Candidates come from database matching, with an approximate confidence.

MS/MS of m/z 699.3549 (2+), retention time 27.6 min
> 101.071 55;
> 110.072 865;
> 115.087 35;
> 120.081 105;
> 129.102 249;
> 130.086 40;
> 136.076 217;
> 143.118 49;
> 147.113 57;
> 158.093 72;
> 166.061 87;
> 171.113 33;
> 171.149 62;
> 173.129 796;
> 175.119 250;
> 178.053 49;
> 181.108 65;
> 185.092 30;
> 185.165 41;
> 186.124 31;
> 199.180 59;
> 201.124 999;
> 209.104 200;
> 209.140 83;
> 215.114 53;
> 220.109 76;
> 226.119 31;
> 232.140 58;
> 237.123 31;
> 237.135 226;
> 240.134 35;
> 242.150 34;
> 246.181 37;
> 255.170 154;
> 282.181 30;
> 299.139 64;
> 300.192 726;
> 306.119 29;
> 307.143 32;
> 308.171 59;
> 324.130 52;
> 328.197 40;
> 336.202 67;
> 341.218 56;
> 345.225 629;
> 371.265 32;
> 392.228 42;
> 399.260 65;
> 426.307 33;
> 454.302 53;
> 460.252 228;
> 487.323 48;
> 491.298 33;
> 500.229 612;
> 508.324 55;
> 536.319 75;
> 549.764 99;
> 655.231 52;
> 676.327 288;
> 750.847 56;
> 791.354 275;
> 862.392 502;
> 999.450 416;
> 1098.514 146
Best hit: SLVVHADTDDLGR, 0.99
Modifications: none
Measured neutral mass: 1396.695 Da
Residues the ladder does not order: S1-L2, T8-D9
Fragment annotation: [(175.119, "y1"), (232.140, "y2"), (345.225, "y3"), (460.252, "y4"), (676.327, "y6"), (791.354, "y7"), (862.392, "y8"), (999.450, "y9"), (500.229, "y9++"), (1098.514, "y10"), (549.764, "y10++"), (201.124, "b2"), (300.192, "b3"), (399.260, "b4"), (536.319, "b5"), (158.093, "y1-NH3"), (215.114, "y2-NH3"), (328.197, "y3-NH3"), (282.181, "b3-H2O"), (173.129, "a2"), (371.265, "a4"), (508.324, "a5"), (143.118, "int LG-CO"), (171.113, "int LG"), (181.108, "int HA-CO"), (209.104, "int HA"), (209.140, "int VH-CO"), (237.135, "int VH"), (308.171, "int VHA"), (324.130, "int HAD"), (336.202, "int VVH"), (110.072, "immonium H")]

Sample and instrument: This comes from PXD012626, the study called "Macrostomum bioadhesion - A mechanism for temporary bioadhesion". Sample source (organism): Macrostomum lignano. Sample details: strain: DV1. Cleaved with trypsin. Acquisition details: instrument Q Exactive, fragmentation HCD.